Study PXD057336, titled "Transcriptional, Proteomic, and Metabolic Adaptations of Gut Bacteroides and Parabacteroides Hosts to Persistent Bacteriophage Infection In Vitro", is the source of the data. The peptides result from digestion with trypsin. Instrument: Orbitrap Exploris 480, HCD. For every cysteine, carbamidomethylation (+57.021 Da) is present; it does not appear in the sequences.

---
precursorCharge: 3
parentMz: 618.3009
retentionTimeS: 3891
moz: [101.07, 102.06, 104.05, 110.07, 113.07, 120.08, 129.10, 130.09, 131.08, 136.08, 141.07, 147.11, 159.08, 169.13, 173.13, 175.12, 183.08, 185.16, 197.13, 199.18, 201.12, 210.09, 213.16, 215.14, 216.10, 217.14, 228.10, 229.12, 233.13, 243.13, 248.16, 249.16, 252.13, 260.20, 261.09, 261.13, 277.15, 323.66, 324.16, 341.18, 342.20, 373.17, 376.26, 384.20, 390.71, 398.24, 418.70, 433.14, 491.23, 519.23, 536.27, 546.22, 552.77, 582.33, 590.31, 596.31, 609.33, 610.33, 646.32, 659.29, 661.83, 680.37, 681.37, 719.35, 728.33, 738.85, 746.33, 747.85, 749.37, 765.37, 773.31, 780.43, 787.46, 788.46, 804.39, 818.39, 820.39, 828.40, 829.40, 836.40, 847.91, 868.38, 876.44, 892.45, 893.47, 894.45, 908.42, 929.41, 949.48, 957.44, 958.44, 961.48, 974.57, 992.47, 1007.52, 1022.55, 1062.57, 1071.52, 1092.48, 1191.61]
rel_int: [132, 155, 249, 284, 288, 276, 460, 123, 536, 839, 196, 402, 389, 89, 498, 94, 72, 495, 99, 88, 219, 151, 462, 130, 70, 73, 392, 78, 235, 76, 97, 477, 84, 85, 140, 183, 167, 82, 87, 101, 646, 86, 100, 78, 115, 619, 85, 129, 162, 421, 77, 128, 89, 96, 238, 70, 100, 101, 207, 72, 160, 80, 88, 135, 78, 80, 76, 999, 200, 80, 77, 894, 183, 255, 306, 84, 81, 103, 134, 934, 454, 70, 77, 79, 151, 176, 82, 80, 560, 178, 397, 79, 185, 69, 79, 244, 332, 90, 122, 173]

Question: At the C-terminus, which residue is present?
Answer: The residue is lysine (K).

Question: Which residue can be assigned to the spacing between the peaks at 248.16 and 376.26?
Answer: It works out to 128.10, which fits lysine (K) (residue mass 128.09).

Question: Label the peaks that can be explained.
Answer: 147.11 is y1 +K | 248.16 is y2 +T | 376.26 is y3 +K | 749.37 is y6 +EED | 836.40 is y7 +S | 418.70 is y7²⁺ | 949.48 is y8 +L | 1062.57 is y9 +L | 1191.61 is y10 +E | 596.31 is y10²⁺ | 661.83 is y11²⁺ +M | 719.35 is y12²⁺ +D | 747.85 is y13²⁺ +G | 804.39 is y14²⁺ +L | 847.91 is y15²⁺ +S | 159.08 is b2 +GT | 129.10 is y1-H2O | 130.09 is y1-NH3 | 818.39 is y7-H2O | 738.85 is y13-H2O²⁺ | 141.07 is b2-H2O | 228.10 is b3-H2O | 341.18 is b4-H2O | 773.31 is b8-H2O | 131.08 is a2 | 373.17 is int(EDK) | 433.14 is int(GDME) | 102.06 is immonium E | 104.05 is immonium M

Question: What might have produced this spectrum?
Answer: GTSLGDMELLSEEDKTK (99%)

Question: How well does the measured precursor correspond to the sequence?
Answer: That is an error of +2.0 ppm, since the calculated m/z is 618.2997.

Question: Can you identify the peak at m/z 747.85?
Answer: m/z 747.85 = y13²⁺; the last 13 residues (GDMELLSEEDKTK), charge 2+.